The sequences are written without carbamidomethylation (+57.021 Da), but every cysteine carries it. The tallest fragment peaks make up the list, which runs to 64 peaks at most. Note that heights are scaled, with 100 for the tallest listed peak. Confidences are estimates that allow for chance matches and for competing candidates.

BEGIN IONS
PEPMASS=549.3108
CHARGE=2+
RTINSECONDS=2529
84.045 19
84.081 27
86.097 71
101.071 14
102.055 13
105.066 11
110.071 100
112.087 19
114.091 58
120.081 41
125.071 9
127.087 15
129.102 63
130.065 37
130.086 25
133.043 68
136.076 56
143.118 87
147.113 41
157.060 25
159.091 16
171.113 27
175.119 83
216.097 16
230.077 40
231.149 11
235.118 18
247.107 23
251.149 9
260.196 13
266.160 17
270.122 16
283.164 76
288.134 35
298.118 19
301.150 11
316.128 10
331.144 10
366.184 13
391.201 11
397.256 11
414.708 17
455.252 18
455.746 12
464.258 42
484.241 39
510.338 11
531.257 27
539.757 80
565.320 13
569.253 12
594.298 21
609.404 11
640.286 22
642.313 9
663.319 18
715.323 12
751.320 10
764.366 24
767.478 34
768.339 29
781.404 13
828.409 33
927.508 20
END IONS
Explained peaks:
y1+	147.11
y3+	397.26
y4+	510.34
y5+	609.40
y7+	767.48
y8+	927.51
y8++	464.26
b2+	171.11
b3+	331.14
y1-H2O+	129.10
y1-NH3+	130.09
y2-H2O+	266.16
y8-H2O++	455.25
y8-NH3++	455.75
a2+	143.12
imm K-NH3	84.08
imm L/I	86.10
imm H	110.07
imm C(cam)	133.04
Match: GLCGTVLIHK
Confidence: almost certain
Mods: only the fixed ones; Calculated mass: 1096.6063 Da; Explained intensity: 38%; Bonds covered: 6 of 9; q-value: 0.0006; Source protein: Triokinase/FMN cyclase (Tkfc, Q8VC30); Organism: Mus musculus; Observed mass: 1096.607 Da; Order not shown by the fragments: G1-L2, G4-T5, I8-H9

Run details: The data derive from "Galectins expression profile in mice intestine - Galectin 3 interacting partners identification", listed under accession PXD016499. Sample organism: Mus musculus. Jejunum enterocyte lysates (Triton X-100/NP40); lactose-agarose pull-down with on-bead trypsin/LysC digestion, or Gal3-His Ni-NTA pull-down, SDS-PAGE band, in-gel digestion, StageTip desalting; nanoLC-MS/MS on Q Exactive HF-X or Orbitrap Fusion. Sample details: strain: C57BL/6; material: jejunum enterocytes. Protease for the digest: trypsin. Ions fragmented via HCD.